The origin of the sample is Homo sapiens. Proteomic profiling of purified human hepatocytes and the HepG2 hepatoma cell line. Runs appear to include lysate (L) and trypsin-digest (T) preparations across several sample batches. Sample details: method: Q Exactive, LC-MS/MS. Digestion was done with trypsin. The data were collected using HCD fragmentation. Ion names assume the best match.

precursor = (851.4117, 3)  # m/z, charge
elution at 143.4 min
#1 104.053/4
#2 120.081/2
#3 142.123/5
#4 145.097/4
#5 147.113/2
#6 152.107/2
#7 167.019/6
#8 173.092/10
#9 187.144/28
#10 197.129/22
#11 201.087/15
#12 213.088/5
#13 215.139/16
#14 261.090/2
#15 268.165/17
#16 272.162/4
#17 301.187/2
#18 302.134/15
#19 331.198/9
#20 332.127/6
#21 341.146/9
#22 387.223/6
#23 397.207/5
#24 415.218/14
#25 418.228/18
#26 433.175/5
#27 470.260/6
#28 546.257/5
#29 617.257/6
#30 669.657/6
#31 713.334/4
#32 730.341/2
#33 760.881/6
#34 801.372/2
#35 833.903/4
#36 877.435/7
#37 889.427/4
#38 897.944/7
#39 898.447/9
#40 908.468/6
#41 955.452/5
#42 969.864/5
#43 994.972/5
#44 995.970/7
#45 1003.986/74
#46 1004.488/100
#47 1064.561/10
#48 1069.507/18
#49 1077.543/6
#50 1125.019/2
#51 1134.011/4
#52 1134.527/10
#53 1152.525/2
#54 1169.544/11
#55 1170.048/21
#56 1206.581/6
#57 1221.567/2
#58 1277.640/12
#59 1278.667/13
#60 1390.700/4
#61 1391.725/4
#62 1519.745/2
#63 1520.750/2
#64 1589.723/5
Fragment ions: imm(M) 104.053, imm(F) 120.081, internal TA-CO 145.097, y1 147.113, internal TA 173.092, a2 187.144, b2-H2O 197.129, internal AE 201.087, internal PD 213.088, b2 215.139, internal EM 261.090, b3-H2O 268.165, internal TAE 302.134, y3 331.198, internal AEM 332.127, internal PDQ 341.146, a4 387.223, b4-H2O 397.207, b4 415.218, y4 418.228, internal TAEM 433.175, b5 546.257, internal PDQFE 617.257, internal PDQFEI 730.341, y15++ 833.903, y8 877.435, y16-NH3++ 889.427, y16++ 897.944, y16++ M+1 898.447, y17++ 955.452, y18-H2O++ 994.972, y18++ 1003.986, y18++ M+1 1004.488, y19++ 1069.507, y10 1077.543, y20-H2O++ 1125.019, y20++ 1134.011, y21++ 1169.544, y21++ M+1 1170.048, y11 1206.581, y12 1277.640, y13 1390.700, y14 1519.745, y14 M+1 1520.750
Likeliest peptide: LTAEMPDQFEIAETVSRTDSPSK (0.99)
PTMs: none | Calculated monoisotopic mass: 2551.2112 Da | Matched intensity: 83% | Cleavages seen: 16 of 22 | Protein match: Tight junction protein ZO-3 (TJP3, O95049) | Position in protein: 635-657 | Order not shown by the fragments: L1-T2, T14-V15, S16-D19, P21-S22